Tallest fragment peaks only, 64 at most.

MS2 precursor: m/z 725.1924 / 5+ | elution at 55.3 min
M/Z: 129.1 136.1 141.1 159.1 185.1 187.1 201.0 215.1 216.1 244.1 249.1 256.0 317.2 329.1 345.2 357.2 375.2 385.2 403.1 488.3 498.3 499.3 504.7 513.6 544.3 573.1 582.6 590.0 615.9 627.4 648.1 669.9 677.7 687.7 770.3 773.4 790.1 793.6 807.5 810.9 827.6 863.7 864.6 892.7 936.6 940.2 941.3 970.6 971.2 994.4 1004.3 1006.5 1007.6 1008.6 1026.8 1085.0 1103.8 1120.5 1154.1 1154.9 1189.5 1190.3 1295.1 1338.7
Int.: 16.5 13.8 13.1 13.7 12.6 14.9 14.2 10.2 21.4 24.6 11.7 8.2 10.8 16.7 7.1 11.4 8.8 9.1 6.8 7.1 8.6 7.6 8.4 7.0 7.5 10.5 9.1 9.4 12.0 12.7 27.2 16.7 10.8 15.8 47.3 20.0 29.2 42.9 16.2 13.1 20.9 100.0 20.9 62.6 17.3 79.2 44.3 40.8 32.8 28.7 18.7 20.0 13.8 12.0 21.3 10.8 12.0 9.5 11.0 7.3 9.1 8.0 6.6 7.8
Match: SQTLNPASFSPLATQAKPEKPSTLQRPQETVIR picked at isotope +1 (weak); or SQTLNPASFSPLATQAKPEKPSTLQ[Deamidated]RPQETVIR (very weak); or SQTLNPASFSPLATQAKPEKPSTLQRPQ[Deamidated]ETVIR (very weak)
Marked peaks for the first candidate: b(2) = 216.1, b(3) = 317.2, y(4) = 488.3, b(5) = 544.3, y(17)^3+ = 669.9, y(20)^3+ = 770.3, y(21)^3+ = 793.6, y(23)^3+ = 863.7, y(24)^3+ = 892.7, y(16)^2+ = 940.2, y(26)^3+ = 970.6, y(27)^3+ = 994.4, y(17)^2+ = 1004.3, y(28)^3+ = 1026.8, y(19)^2+ = 1103.8, y(20)^2+ = 1154.1, y(21)^2+ = 1189.5, y(23)^2+ = 1295.1, y(24)^2+ = 1338.7

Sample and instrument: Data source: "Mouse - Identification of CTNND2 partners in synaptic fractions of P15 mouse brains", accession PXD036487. Sample origin: Mus musculus. Conditions of this sample: strain: Swiss; material: brain synaptic membrane fraction; time: postnatal day 15. The peptides result from digestion with trypsin. The mass spectrometer used was Orbitrap Fusion, with HCD as the fragmentation method. The fragment scans are low resolution (about ±0.5 m/z).